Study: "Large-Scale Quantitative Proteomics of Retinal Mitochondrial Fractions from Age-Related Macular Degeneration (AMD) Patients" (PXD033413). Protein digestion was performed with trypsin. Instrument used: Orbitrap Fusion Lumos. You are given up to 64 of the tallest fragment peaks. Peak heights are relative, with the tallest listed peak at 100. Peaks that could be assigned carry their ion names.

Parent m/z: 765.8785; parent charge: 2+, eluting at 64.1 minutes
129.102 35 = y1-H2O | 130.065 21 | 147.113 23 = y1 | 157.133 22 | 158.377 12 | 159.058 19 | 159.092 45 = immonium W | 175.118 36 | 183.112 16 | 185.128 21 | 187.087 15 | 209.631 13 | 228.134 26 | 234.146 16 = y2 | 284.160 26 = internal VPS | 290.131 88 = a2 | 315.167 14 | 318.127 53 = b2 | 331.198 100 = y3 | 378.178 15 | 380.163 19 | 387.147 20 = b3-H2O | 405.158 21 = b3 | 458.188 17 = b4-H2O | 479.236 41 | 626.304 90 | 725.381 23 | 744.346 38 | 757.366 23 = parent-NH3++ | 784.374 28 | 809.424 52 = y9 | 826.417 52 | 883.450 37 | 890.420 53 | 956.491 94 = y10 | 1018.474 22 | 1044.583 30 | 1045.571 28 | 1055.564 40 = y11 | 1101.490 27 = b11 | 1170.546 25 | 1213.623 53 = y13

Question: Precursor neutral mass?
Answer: It is 1529.742 Da, since (m/z − 1.00728) × 2 gives that value.

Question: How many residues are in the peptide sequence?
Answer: Peptide length = 15 residues.

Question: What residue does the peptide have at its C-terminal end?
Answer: Lysine, K.

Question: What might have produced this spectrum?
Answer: MWSAVFGGGAHVPSK
P(correct): 0.99

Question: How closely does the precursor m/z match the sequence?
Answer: A theoretical m/z of 765.8797 puts the error at -1.6 ppm.

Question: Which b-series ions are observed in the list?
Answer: b2, b3 and b11.

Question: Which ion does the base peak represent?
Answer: m/z 331.198 is due to y3, that is, the last 3 residues (PSK), charge 1+.